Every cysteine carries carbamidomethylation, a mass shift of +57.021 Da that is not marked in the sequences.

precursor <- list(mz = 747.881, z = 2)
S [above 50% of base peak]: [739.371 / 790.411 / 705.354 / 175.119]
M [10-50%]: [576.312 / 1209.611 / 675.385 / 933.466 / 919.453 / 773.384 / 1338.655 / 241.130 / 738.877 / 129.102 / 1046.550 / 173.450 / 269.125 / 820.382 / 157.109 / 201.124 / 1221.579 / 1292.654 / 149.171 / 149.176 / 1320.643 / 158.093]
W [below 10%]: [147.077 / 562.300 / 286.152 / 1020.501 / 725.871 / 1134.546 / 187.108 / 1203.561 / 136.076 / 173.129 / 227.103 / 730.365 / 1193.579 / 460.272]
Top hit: REYLLDETNSVR, high, 99%
Modifications: none; Calculated monoisotopic mass: 1493.7474 Da; Share of listed intensity explained: 83%; Protein match: Met-10+ like-protein (HMPREF0397_0168, D5RAD3); Protein positions: 88-99; Observed mass: 1493.747 Da
Matched peaks: imm(Y) (136.076); y1-18 (157.109); y1-17 (158.093); y1 (175.119); SV internal (187.108); b2-17 (269.125); b2 (286.152); b4 (562.300); y5 (576.312); b5 (675.385); y6 (705.354); prec-18^2 (738.877); prec-17^2 (739.371); b6-17 (773.384); b6 (790.411); y7 (820.382); b7 (919.453); y8 (933.466); b8 (1020.501); y9 (1046.550); b9 (1134.546); a10 (1193.579); b10-18 (1203.561); y10 (1209.611); b10 (1221.579); a11 (1292.654); b11 (1320.643); y11 (1338.655)

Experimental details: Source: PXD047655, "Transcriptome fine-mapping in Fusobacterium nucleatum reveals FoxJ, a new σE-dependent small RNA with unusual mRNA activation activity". Organism: Fusobacterium nucleatum subsp. nucleatum ATCC 23726. Peptides were produced with trypsin as the protease. Peptides were fragmented with HCD and the spectra were recorded on Orbitrap Fusion.